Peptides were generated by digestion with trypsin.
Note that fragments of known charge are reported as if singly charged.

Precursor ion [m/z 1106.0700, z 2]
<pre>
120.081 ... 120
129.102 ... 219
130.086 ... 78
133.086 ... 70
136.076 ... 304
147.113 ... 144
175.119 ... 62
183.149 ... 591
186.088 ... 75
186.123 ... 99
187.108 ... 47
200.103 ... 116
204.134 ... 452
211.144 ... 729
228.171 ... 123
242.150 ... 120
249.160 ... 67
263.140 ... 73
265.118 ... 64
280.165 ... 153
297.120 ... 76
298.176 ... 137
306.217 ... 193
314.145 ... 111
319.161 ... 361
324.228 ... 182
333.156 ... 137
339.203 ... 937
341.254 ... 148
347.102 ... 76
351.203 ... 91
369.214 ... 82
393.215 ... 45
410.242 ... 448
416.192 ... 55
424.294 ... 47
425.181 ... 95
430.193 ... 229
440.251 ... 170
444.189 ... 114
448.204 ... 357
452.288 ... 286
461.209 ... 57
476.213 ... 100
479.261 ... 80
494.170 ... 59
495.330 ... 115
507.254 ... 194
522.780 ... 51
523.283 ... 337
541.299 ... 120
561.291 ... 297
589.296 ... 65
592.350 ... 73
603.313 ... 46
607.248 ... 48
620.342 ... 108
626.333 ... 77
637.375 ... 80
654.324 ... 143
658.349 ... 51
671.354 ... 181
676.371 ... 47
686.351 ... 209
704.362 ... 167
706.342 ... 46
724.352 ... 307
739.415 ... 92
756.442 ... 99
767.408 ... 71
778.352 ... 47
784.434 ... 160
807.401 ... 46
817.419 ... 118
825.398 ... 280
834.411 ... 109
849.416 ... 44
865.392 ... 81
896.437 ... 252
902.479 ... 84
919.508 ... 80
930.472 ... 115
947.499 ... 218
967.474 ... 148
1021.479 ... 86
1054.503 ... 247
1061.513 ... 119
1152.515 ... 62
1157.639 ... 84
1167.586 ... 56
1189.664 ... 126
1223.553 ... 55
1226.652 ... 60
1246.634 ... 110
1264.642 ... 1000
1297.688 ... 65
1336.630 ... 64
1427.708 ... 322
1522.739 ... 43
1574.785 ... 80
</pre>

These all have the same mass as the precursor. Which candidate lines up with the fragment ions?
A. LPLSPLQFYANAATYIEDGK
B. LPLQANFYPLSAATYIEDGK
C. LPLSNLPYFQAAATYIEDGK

The peptide is LPLQANFYPLSAATYIEDGK (B). b and y ions matched: 11 for A, 20 for B and 11 for C.

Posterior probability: 0.99
Peaks accounted for: y1 at 147.113, y2 at 204.134, y3 at 319.161, y4 at 448.204, y5 at 561.291, y6 at 724.352, y7 at 825.398, y8 at 896.437, y9 at 967.474, y10 at 1054.503, y11 at 1167.586, y12 at 1264.642, y13 at 1427.708, y14 at 1574.785, b2 at 211.144, b3 at 324.228, b4 at 452.288, b7 at 784.434, b8 at 947.499, b10 at 1157.639, y1-H2O at 129.102, y1-NH3 at 130.086, y2-H2O at 186.123, y2-NH3 at 187.108, y4-H2O at 430.193, y6-H2O at 706.342, y12-H2O at 1246.634, b3-H2O at 306.217, b6-NH3 at 620.342, b7-NH3 at 767.408, b8-NH3 at 930.472, b11-H2O at 1226.652, b12-H2O at 1297.688, a2 at 183.149, a4 at 424.294, a7 at 756.442, a8 at 919.508, int(AN) at 186.088, int(QA) at 200.103, int(LQ) at 242.150, int(TY) at 265.118, int(PLS-H2O) at 280.165, int(PLS) at 298.176, int(QAN) at 314.145, int(ANF) at 333.156, int(PLQ) at 339.203, int(PLSA) at 369.214, int(PLQA) at 410.242, int(NFY) at 425.181, int(PLSAA) at 440.251, int(PLSAAT) at 541.299, int(PLQANF) at 671.354, immonium F at 120.081, immonium Y at 136.076